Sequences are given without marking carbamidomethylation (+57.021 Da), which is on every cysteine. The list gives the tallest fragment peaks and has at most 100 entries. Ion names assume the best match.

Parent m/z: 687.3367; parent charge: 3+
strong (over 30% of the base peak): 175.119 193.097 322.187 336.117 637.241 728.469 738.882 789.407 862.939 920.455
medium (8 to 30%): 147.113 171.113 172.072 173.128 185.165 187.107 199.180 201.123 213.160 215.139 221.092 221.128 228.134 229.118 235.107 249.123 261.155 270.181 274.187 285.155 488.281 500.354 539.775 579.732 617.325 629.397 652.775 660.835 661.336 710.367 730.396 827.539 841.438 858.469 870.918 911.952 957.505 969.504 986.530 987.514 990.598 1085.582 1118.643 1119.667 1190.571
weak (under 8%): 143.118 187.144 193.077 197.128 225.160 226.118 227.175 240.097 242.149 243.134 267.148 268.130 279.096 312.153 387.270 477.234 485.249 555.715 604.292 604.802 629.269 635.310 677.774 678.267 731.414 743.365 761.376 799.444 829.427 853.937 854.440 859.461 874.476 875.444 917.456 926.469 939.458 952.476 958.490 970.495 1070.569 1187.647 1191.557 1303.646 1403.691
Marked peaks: 175.12 y1, 539.78 y8^2+, 604.29 y9^2+, 660.84 y10^2+, 710.37 y11^2+, 738.88 y12^2+, 789.41 y13^2+, 862.94 y14^2+, 920.46 y15^2+, 221.09 b2, 336.12 b3, 875.44 y7-NH3, 1303.65 y10-NH3, 853.94 y14-H2O^2+, 193.10 a2, 185.17 internal VL-CO, 213.16 internal VL, 215.14 internal LE-CO, 221.13 internal FT-CO, 243.13 internal LE, 249.12 internal FT, 270.18 internal GVL, 279.10 internal YD, 661.34 y10^2+ M+1, 854.44 y14-H2O^2+ M+1
Candidates: {"GYDFTGVLEWFAERVDR": 0.99}
PTMs: none; Formula: C95H134N24O28; Calculated monoisotopic mass: 2058.9799 Da; Share of listed intensity explained: 47%; Bonds covered: 9 of 16; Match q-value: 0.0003; Protein match: Achaete scute target 1 (A0A7M7QZ20); Position in protein: 166-182; Observed mass: 2058.988 Da; Residues the ladder does not order: G1-Y2, W10-D16
Looks chimeric with: NGLTFLDLTVQQLENLNK (3+), giving 147.11 y1, 172.07 b2, 261.16 y2, 285.16 b3, 488.28 y4, 617.33 y5, 761.38 b7, 858.47 y7, 986.53 y8

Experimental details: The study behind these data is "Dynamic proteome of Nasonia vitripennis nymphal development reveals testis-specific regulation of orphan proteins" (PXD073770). Sample: Nasonia vitripennis. Protease used: trypsin. MS instrument: Q Exactive HF.